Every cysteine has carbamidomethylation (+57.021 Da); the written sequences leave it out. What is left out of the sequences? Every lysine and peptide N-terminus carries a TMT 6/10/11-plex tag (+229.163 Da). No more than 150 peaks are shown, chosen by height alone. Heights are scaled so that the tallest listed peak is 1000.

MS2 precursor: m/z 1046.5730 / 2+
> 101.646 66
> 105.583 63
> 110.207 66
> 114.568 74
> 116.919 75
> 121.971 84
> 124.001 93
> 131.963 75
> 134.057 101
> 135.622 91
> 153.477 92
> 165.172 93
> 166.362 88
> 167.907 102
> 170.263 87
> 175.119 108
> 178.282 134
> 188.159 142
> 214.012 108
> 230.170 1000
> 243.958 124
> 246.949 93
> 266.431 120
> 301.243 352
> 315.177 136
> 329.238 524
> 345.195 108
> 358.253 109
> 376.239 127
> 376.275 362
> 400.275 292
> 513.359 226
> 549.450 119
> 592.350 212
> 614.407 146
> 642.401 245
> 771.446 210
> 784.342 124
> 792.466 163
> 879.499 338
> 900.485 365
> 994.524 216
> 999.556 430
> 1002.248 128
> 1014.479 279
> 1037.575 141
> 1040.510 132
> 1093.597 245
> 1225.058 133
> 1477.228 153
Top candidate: VALEEEVVDSSISEK, 99%
Calculated monoisotopic mass: 2091.1353 Da; Error: -1.8 ppm; Matched intensity: 60%; Cleavages seen: 12 of 14; Species: Mus musculus; Observed mass: 2091.131 Da
Fragment annotation: 230.170 -> intact tag, 301.243 -> a(1), 329.238 -> b(1), 376.275 -> y(1), 400.275 -> b(2), 513.359 -> b(3), 592.350 -> y(3), 614.407 -> a(4), 642.401 -> b(4), 771.446 -> b(5), 792.466 -> y(5), 879.499 -> y(6), 900.485 -> b(6), 994.524 -> y(7), 999.556 -> b(7), 1037.575 -> parent-H2O^2, 1093.597 -> y(8)

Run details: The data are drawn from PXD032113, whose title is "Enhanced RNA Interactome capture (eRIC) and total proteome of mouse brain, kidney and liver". Biological source: Mus musculus. Conditions of this sample: strain: C57BL/6J; genotype: wild type. Enzymatic digestion was performed using trypsin. Source instrument: Orbitrap Fusion Lumos.